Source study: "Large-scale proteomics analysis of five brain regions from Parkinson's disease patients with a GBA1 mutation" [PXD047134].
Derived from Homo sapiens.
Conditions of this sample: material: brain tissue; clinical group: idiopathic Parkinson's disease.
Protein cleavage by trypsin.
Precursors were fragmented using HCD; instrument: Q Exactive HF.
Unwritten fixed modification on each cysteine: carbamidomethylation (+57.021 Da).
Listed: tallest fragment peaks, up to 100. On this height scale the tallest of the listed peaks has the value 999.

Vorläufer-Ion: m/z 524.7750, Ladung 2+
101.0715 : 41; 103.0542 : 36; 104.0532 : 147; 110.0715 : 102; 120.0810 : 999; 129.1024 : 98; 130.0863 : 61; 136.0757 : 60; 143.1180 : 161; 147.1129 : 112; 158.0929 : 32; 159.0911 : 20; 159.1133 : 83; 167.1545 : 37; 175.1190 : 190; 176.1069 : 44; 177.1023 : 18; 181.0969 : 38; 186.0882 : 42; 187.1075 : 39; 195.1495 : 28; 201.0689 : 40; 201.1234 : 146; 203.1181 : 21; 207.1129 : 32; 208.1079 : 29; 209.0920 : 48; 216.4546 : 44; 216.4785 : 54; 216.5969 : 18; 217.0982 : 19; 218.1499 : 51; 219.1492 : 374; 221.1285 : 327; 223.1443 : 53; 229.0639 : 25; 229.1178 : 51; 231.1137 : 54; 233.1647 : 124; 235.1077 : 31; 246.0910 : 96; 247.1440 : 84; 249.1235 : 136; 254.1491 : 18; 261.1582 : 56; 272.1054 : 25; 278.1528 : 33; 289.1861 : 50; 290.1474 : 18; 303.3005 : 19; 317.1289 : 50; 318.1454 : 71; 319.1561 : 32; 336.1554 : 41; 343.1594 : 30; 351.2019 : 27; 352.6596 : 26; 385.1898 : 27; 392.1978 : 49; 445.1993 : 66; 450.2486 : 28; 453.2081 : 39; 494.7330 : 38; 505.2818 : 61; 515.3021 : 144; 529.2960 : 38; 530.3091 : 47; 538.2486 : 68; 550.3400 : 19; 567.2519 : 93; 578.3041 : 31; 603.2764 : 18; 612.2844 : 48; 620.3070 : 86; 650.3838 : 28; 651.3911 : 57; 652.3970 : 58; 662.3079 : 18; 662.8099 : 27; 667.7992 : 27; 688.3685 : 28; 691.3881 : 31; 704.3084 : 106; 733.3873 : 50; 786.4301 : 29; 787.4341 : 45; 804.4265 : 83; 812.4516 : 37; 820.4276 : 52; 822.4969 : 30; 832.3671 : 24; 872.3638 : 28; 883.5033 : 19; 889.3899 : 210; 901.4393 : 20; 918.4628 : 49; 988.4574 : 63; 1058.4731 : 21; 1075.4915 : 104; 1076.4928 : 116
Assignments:
m/z 120.0810: immonium F
m/z 175.1190: y1
m/z 201.1234: a2
m/z 820.4276: y6
m/z 229.1178: b2
m/z 101.0715: immonium Q
m/z 158.0929: y1-NH3
m/z 578.3041: y4
m/z 691.3881: y5
m/z 450.2486: y3
Possible peptides:
* DIEIQFQR - 98%
Modified residues: none; Formula: C46H73N13O15; Calculated monoisotopic mass: 1047.5349 Da; Error: +0.5 ppm; Matched intensity: 23%; Backbone bonds with an ion: 5 of 7; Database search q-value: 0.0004; Organism: Homo sapiens
Probable second peptide in the scan: VFTFSVGQHNYDR (3+), giving b2 247.1440, y2 290.1474, y3 453.2081, y4 567.2519, y5 704.3084, y6 832.3671, y7 889.3899, y8 988.4574, y9 1075.4915